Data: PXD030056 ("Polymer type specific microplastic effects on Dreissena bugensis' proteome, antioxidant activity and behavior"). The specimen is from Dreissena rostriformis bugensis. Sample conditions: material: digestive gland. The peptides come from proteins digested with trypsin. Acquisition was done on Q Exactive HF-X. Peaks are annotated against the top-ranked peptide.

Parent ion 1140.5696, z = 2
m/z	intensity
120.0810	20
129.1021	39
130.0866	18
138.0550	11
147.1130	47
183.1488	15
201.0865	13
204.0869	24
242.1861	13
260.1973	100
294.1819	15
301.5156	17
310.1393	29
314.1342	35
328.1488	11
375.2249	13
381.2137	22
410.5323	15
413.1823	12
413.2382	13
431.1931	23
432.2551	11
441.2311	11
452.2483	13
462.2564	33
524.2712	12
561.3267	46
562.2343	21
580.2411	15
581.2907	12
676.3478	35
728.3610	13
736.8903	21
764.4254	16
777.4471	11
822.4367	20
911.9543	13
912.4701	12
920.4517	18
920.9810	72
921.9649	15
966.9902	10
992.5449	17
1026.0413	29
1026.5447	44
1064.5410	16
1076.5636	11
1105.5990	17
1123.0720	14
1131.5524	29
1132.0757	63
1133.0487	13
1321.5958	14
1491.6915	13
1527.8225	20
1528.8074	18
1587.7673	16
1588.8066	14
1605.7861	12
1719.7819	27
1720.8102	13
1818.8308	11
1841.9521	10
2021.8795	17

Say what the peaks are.
147.1130 -> y1 +K; 260.1973 -> y2 +L; 375.2249 -> y3 +D; 462.2564 -> y4 +S; 561.3267 -> y5 +V; 676.3478 -> y6 +D; 736.8903 -> y13 2+; 966.9902 -> y17 2+; 201.0865 -> b2 +EA; 580.2411 -> b5 +FTM; 1321.5958 -> b11; 1491.6915 -> b13 +GL; 1719.7819 -> b15 +ID; 129.1021 -> y1-H2O; 130.0866 -> y1-NH3; 242.1861 -> y2-H2O; 431.1931 -> b4-H2O; 562.2343 -> b5-H2O; 1131.5524 -> precursor-H2O 2+; 120.0810 -> F immonium

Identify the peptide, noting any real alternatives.
EAFTMIDQNRDGLIDVSDLK [0.90]